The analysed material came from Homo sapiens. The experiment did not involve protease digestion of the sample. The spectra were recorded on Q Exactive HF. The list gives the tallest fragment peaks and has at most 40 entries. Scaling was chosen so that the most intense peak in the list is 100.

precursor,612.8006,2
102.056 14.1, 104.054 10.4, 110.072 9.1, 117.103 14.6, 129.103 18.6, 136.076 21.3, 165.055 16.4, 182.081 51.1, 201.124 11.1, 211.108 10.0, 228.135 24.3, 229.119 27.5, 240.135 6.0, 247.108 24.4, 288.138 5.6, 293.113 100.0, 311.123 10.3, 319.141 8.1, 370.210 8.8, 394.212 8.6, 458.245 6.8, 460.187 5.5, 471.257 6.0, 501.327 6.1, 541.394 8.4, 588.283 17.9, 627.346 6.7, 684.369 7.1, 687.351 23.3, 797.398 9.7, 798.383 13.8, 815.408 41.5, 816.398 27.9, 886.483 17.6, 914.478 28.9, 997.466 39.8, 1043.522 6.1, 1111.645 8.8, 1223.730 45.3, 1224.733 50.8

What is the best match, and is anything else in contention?
VQKDGVGMVEY
ID confidence: 99%

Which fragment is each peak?
102.056 immonium E | 104.054 immonium M | 136.076 immonium Y | 182.081 y1 | 201.124 int. VE-CO | 211.108 b2-NH3 | 228.135 b2 | 229.119 int. VE | 288.138 int. VGM | 293.113 y2-H2O | 311.123 y2 | 471.257 b4 | 627.346 b6 | 684.369 b7 | 797.398 b8-H2O | 798.383 b8-NH3 | 815.408 b8 | 886.483 a9 | 914.478 b9 | 997.466 y9 | 1043.522 b10

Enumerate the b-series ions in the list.
b2, b4, b6, b7, b8, b9 and b10.

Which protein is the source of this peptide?
Serine/arginine-rich splicing factor 9 (SRSF9, Q13242), residues 142 to 152.

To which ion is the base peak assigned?
The m/z 293.113 peak is y2-H2O, meaning the last 2 residues (EY), charge 1+ after loss of water.

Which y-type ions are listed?
y1, y2 and y9.